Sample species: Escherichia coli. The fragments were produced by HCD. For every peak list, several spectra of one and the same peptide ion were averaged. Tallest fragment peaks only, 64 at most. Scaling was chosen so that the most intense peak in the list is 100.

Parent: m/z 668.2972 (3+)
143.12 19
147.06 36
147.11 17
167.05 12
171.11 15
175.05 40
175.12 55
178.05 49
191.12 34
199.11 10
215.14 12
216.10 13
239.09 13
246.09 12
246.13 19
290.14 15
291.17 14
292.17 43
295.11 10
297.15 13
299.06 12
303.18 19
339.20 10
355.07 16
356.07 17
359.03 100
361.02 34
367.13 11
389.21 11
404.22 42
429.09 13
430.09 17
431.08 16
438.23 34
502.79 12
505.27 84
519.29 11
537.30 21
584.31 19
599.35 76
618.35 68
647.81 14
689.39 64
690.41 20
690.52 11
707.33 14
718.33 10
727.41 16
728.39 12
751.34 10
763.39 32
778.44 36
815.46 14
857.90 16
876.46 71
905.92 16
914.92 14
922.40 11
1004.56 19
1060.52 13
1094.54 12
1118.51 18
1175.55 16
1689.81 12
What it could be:
1) (+42.01)-MN(+0.98)TEATHDQNEALTTGAR (high)
Calculated mass: 2001.8698 Da
Bonds covered: 10 of 17
Peak labels:
143.12 19 <none>
147.06 36 <none>
147.11 17 <none>
167.05 12 <none>
171.11 15 <none>
175.05 40 <none>
175.12 55 <y1>
178.05 49 <none>
191.12 34 <none>
199.11 10 <none>
215.14 12 <none>
216.10 13 <none>
239.09 13 <none>
246.09 12 <none>
246.13 19 <none>
290.14 15 <none>
291.17 14 <none>
292.17 43 <none>
295.11 10 <none>
297.15 13 <none>
299.06 12 <none>
303.18 19 <y3>
339.20 10 <none>
355.07 16 <none>
356.07 17 <none>
359.03 100 <none>
361.02 34 <none>
367.13 11 <none>
389.21 11 <none>
404.22 42 <y4>
429.09 13 <none>
430.09 17 <none>
431.08 16 <none>
438.23 34 <none>
502.79 12 <none>
505.27 84 <y5>
519.29 11 <none>
537.30 21 <none>
584.31 19 <none>
599.35 76 <none>
618.35 68 <y6>
647.81 14 <y12-H2O^2>
689.39 64 <y7>
690.41 20 <y7 13C>
690.52 11 <none>
707.33 14 <y13^2>
718.33 10 <none>
727.41 16 <none>
728.39 12 <none>
751.34 10 <none>
763.39 32 <none>
778.44 36 <none>
815.46 14 <none>
857.90 16 <y16^2>
876.46 71 <none>
905.92 16 <none>
914.92 14 <none>
922.40 11 <none>
1004.56 19 <none>
1060.52 13 <y10>
1094.54 12 <none>
1118.51 18 <none>
1175.55 16 <y11>
1689.81 12 <none>